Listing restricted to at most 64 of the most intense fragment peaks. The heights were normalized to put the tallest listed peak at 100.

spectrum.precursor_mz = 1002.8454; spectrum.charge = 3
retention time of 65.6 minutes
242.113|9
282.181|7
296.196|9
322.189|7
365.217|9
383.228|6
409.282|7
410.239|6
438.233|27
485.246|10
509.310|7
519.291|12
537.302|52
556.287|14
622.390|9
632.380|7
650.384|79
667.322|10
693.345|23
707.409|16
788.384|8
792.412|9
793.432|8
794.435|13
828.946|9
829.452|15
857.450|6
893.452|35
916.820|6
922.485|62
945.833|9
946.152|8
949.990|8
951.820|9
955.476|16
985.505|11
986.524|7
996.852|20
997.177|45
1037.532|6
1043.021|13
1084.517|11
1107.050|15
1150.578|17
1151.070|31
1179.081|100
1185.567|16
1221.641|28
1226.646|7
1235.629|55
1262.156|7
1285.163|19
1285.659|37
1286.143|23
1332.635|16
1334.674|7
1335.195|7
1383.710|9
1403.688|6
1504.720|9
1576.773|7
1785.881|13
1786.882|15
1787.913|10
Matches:
  GPSPVVLGSQDALPIATAFTEYVHAYFR, 0.99
Modified residues: none; Elemental formula: C140H208N34O40; Theoretical neutral mass: 3005.5287 Da; Precursor mass error: -4.8 ppm; Matched intensity: 85%; Bond coverage: 23 of 27; Protein match: F-BAR domain only protein 1 (FCHO1, O14526); Organism: Homo sapiens; Observed mass: 3005.514 Da; Order not shown by the fragments: G1-S3, P14-I15, F27-R28
Labelled peaks:
y21 2+ 1179.081
b7 650.384
b10 922.485
y22 2+ 1235.629
b6 537.302
parent-NH3 3+ 997.177
y23 2+ isotope 1285.659
y15 2+ 893.452
y20 2+ isotope 1151.070
b13 1221.641
b5 438.233
y5 693.345
parent-H2O 3+ 996.852
y23 2+ 1285.163
y20 2+ 1150.578
y9 1185.567
b8 707.409
y10 1332.635
y7 955.476
y15 isotope 1786.882
y19 2+ 1107.050
y4 556.287
b9 794.435
y18 2+ 1043.021
y15 1785.881
b6-H2O 519.291
y8 1084.517
y17 2+ 985.505
y3 485.246
int(PVV) 296.196
y6 792.412
y12 1504.720
b3 242.113
a7 622.390
y16 2+ 949.990
y13 2+ 788.384
int(ALP) 282.181
y2 322.189
int(PVVL) 409.282
y24 2+ 1334.674
b7-H2O 632.380
a6 509.310
a5 410.239
y11 1403.688
int(SPVV) 383.228
b11 1037.532

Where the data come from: Origin (species): Homo sapiens. Proteolysis: trypsin. MS/MS fragmentation: HCD.